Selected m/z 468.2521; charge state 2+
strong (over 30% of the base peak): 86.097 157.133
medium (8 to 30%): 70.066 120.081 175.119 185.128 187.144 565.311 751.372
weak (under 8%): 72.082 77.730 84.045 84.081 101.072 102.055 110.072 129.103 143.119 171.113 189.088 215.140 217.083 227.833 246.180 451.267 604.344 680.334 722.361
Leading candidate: ALADNYLR (confidence 99%)
Mods: none | Formula: C41H66N12O13 | Intensity explained: 74% | Bond coverage: 5 of 7 | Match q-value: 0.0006 | Stretches of unproven order: A1-L2, Y6-L7
Ions assigned: imm(L/I) 86.097, a2 157.133, y1 175.119, b2 185.128, y3 451.267, y4 565.311, y5 680.334, y6 751.372

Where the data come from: The biological source of the sample is Microbacterium sp. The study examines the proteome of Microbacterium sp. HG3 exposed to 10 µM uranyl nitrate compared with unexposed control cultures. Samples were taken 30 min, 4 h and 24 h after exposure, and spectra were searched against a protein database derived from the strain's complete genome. Sample details: strain: HG3. Enzymatic digestion was performed using trypsin. Run on Q Exactive HF.